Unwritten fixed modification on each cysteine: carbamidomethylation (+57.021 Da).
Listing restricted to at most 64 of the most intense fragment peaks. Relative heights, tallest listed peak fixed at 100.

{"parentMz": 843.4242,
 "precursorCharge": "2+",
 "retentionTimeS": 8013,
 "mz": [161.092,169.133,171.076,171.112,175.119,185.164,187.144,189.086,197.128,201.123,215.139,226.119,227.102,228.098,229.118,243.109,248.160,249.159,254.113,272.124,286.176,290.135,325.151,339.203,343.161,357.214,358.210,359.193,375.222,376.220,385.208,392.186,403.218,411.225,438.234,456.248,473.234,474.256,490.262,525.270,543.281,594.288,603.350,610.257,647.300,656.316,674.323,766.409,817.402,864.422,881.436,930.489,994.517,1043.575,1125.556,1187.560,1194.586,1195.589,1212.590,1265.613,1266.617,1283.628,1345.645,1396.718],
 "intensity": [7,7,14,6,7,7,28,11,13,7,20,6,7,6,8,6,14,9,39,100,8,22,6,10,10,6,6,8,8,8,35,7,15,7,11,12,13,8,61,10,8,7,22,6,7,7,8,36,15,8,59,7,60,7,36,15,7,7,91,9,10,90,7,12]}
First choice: STTIASMIDYINQTK
Confidence in the match: high
Other candidates: n/a
Modifications: none
Theoretical neutral mass: 1684.8342 Da
Share of listed intensity explained: 79%
Cleavages seen: 12 of 14
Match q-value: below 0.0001
Species: Aquifex aeolicus
Measured neutral mass: 1684.834 Da
Order not fixed by the main ion series: S1-T2, T14-K15
Fragment ions:
272.124  b3-H2O
1212.590  y10
1283.628  y11
490.262  y4
994.517  y8
881.436  y7
766.409  y6
1125.556  y9
385.208  b4-H2O
187.144  internal TI-CO
603.350  y5
290.135  b3
215.139  internal TI
403.218  b4
171.076  b2-H2O
248.160  y2
197.128  internal TI-H2O
473.234  y4-NH3
456.248  b5-H2O
1396.718  y12
189.086  b2
1266.617  y11-NH3
1265.613  y11-H2O
286.176  internal TIA
229.118  internal ID
359.193  y3-NH3
376.220  y3
864.422  y7-NH3
375.222  a4
674.323  b7-H2O
543.281  b6-H2O
474.256  b5
201.123  internal ID-CO
161.092  a2
1195.589  y10-H2O isotope
1194.586  y10-H2O
358.210  y3-H2O
243.109  internal NQ

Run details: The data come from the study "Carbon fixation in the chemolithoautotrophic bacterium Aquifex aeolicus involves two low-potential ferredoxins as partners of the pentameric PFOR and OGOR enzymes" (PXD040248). The analysed material came from Aquifex aeolicus. The sample: strain: VF5; material: cells; medium: SME mineral medium with thiosulfate under H2/CO2; time: late exponential phase; extract: total protein extract (5% SDS), S-Trap digestion. Proteolysis: trypsin. Spectra were acquired by HCD fragmentation; the instrument was Q Exactive.